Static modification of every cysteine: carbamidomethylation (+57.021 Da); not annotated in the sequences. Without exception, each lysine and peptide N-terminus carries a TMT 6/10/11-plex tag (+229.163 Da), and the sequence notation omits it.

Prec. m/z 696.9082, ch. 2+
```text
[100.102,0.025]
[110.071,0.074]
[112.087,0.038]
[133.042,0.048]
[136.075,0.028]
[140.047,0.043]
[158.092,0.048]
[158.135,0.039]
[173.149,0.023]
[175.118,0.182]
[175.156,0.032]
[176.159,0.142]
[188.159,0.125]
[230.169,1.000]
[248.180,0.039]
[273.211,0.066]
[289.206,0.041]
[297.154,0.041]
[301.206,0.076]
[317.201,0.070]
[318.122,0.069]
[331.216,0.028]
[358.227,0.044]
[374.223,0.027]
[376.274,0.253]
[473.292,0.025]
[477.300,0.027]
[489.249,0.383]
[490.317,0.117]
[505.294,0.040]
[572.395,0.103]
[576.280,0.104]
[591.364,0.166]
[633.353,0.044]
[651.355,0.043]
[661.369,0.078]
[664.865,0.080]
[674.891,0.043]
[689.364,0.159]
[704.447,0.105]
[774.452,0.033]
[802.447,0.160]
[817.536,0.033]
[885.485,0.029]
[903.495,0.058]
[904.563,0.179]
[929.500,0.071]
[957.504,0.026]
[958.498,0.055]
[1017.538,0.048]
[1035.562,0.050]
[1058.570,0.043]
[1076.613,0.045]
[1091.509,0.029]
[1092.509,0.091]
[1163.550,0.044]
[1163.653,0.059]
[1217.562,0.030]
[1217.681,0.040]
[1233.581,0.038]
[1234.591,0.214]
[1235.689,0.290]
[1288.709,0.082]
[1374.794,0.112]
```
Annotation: 230.169 intact tag | 289.206 a1 | 317.201 b1 | 374.223 b2 | 376.274 y1 | 473.292 y2-NH3 | 489.249 b3 | 490.317 y2 | 576.280 b4 | 591.364 y3 | 661.369 a5 | 689.364 b5 | 704.447 y4 | 774.452 a6 | 802.447 b6 | 817.536 y5 | 885.485 b7-H2O | 903.495 b7 | 904.563 y6 | 1017.538 b8 | 1076.613 y8
Interpretation: SGDSLLTNK, 99%
Modifications: only the fixed ones; Theoretical neutral mass: 1391.8026 Da; Intensity explained: 52%; Bond coverage: 8 of 8; Protein match: Sidoreflexin (NEMVEDRAFT_v1g238491, A7RIC2); Residues: 139-147; Neutral mass: 1391.802 Da

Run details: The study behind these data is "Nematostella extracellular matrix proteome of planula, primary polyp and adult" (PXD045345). Sample organism: Nematostella vectensis. Experimental condition: material: decellularized mesoglea (extracellular matrix). Enzymatic digestion was performed using trypsin. The instrument was Q Exactive.